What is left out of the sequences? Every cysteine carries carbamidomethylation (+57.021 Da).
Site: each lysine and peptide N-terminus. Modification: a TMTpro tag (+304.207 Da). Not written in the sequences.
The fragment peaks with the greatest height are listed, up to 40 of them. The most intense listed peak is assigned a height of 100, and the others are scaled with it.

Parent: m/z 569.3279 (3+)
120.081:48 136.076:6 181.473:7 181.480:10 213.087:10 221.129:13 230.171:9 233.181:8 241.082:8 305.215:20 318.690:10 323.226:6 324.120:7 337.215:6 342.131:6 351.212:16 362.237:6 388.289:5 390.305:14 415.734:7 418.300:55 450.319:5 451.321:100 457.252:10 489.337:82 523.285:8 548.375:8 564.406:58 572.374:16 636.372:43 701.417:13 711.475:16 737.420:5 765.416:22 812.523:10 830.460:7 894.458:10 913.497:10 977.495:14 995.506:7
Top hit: LAM[+15.9949]EETFLK
ID confidence: 0.99
Modified residues: oxidation on M3
Chemical formula: C65[13C]14H130N12[15N]4O22S
Calculated monoisotopic mass: 1704.9617 Da
Explained intensity: 75%
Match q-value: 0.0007
Residues whose order the peaks leave open: none
Identified fragments: 451.32: y1; 564.41: y2; 711.48: y3; 812.52: y4; 418.30: b1; 489.34: b2; 636.37: b3; 765.42: b4; 894.46: b5; 995.51: b6; 572.37: b3-CH4SO; 701.42: b4-CH4SO; 830.46: b5-CH4SO; 977.50: b6-H2O; 390.31: a1; 737.42: a4; 120.08: Imm-F; 305.22: cleaved tag

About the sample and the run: Species listed for the study: Homo sapiens and Mus musculus. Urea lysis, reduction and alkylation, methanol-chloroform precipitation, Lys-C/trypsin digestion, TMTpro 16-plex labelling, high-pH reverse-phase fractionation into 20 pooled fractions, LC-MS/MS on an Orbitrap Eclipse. Recorded for this sample: run type: fraction series; material: hippocampus; tmt channels: wild type and Crbn knockout mice (4 each); fraction: 7. Digestion was done with trypsin. Instrument: Orbitrap Eclipse, HCD.